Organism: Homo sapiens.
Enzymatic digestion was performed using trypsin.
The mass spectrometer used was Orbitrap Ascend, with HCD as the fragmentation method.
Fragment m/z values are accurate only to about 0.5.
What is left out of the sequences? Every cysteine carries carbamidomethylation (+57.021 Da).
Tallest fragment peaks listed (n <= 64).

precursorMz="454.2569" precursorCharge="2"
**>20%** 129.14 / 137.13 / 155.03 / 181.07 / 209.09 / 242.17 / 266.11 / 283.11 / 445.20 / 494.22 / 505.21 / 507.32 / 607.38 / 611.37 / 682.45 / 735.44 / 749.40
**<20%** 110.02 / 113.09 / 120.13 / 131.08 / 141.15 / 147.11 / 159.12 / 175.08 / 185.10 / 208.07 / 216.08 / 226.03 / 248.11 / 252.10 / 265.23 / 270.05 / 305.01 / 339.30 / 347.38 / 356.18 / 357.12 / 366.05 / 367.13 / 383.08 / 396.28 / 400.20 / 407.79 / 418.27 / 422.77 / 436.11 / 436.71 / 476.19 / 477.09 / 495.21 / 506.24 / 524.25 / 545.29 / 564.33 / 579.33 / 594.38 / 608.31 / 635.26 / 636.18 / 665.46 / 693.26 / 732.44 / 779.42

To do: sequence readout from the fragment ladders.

Taking the precursor at m/z 454.2569 with its charge of 2+, we get a neutral mass of 906.499 Da.

Take water plus a proton (19.018) as the start and read the y series from the C-terminus:
y 155.03: +136.01 = a stretch of undetermined residues
y 283.11: +128.08 = K/Q
y 396.28: +113.17 = L/I
y 524.25: +127.97 = K/Q
y 611.37: +87.12 = S
y 682.45: +71.08 = A
y 779.42: +96.97 = P
Last y ion to whole peptide (MH+): 128.09 = K/Q

Together the steps give (K/Q)PAS(K/Q)L(K/Q)<gap 136.01>, with each open stretch written as its mass. Leu and Ile weigh the same, so both are written L.

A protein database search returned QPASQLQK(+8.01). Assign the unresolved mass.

- K(+8.01): calculated 136.109, observed 136.01
Total: 906.501 Da calculated, 906.499 Da from the precursor.

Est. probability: 99%
Labelled peaks: 137.13 is y1-H2O, 155.03 is y1, 208.07 is b2-H2O, 209.09 is b2-NH3, 226.03 is b2, 265.23 is y2-H2O, 266.11 is y2-NH3, 283.11 is y2, 396.28 is y3, 445.20 is prec-H2O++, 494.22 is b5-H2O, 524.25 is y4, 607.38 is b6-H2O, 611.37 is y5, 682.45 is y6, 735.44 is b7-H2O, 779.42 is y7